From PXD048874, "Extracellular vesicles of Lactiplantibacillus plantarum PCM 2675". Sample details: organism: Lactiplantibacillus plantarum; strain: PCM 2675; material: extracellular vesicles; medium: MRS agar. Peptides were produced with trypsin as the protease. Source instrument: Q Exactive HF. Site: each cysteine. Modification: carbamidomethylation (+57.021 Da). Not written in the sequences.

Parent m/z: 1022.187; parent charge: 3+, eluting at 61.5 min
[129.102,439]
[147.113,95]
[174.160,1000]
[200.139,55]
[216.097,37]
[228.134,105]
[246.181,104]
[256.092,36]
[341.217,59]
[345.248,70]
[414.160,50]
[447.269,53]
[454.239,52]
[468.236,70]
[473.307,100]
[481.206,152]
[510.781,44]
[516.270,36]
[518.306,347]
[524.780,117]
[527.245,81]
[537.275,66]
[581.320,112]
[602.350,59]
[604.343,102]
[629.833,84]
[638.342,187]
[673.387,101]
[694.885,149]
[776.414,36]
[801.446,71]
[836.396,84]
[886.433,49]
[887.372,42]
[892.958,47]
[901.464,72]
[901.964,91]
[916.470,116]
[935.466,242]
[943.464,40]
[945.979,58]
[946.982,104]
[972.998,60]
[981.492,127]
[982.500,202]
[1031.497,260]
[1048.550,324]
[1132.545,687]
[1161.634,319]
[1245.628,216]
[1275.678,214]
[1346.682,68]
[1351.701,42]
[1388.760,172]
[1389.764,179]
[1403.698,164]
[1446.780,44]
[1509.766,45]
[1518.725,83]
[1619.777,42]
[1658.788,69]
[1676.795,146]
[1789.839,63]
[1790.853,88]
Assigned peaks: 147.113 is y1 +K | 246.181 is y2 +V | 345.248 is y3 +V | 473.307 is y4 +Q | 602.350 is y5 +E | 673.387 is y6 +A | 801.446 is y7 +Q | 916.470 is y8 +D | 1031.497 is y9 +D | 1132.545 is y10 +T | 1245.628 is y11 +I | 1346.682 is y12 +T | 1403.698 is y13 +G | 1518.725 is y14 +N[Deamidated] | 1619.777 is y15 +T | 1676.795 is y16 +G | 216.097 is b2 +SQ | 836.396 is b8 | 935.466 is b9 +V | 468.236 is b9^2+ | 1048.550 is b10 +L | 524.780 is b10^2+ | 1161.634 is b11 +L | 581.320 is b11^2+ | 1275.678 is b12 +N | 638.342 is b12^2+ | 1388.760 is b13 +I | 694.885 is b13^2+ | 129.102 is y1-H2O | 1658.788 is y16-H2O | 886.433 is y17-H2O^2+ | 943.464 is y18-H2O^2+ | 256.092 is b3-NH3 | 516.270 is b10-NH3^2+ | 629.833 is b12-NH3^2+ | 901.464 is b18-H2O^2+ | 200.139 is int LN-CO | 228.134 is int LN | 341.217 is int LLN | 901.964 is b18-H2O^2+ 13C | 1389.764 is b13 13C
Best candidate: SQGQLAHNVLLNIGTN[Deamidated]GTITDDQAEQVVK
How sure: very strong, 98%
PTMs: deamidation on N16
Elemental formula: C129H214N38O48
Monoisotopic mass: 3063.5473 Da
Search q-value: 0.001
Residues whose order the peaks leave open: S1-Q2, G3-N8